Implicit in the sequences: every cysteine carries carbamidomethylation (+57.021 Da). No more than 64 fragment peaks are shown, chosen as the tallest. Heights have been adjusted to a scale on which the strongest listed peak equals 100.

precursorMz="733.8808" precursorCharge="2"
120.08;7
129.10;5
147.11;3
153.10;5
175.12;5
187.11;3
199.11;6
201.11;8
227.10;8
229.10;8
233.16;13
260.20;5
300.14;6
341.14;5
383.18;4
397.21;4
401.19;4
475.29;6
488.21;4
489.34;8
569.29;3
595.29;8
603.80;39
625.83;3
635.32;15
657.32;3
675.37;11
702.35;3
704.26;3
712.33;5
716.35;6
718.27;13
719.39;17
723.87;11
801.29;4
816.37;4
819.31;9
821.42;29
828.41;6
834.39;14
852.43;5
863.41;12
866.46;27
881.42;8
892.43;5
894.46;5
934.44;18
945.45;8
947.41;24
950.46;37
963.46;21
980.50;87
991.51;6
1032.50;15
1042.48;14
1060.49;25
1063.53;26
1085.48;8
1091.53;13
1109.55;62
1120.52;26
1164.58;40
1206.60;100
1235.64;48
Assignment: FLPENFDDTKLK
Certainty: 99%
Close rivals: none close
Modifications: none
Molecular formula: C68H103N15O21
Cleavages seen: 8 of 11
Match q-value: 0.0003
Measured neutral mass: 1465.747 Da
Order not fixed by the main ion series: F1-L2, T9-K10
Annotation: 147.11 = y1 | 260.20 = y2 | 489.34 = y4 | 719.39 = y6 | 866.46 = y7 | 980.50 = y8 | 1109.55 = y9 | 1206.60 = y10 | 603.80 = y10^2 | 129.10 = y1-H2O | 595.29 = y10-NH3^2 | 233.16 = a2 | 199.11 = int(PE-CO) | 227.10 = int(PE) | 341.14 = int(PEN) | 488.21 = int(PENF) | 718.27 = int(PENFDD) | 120.08 = imm F

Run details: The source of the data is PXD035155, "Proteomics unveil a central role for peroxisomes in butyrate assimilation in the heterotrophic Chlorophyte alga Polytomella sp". Organism: Polytomella sp. SAG 198.80. Recorded for this sample: strain: SAG 198.80; material: cells; medium: HBP medium with butyrate (1 gC/L); time: exponential growth phase. The protein sample was treated with trypsin for digestion. The data come from Q Exactive HF.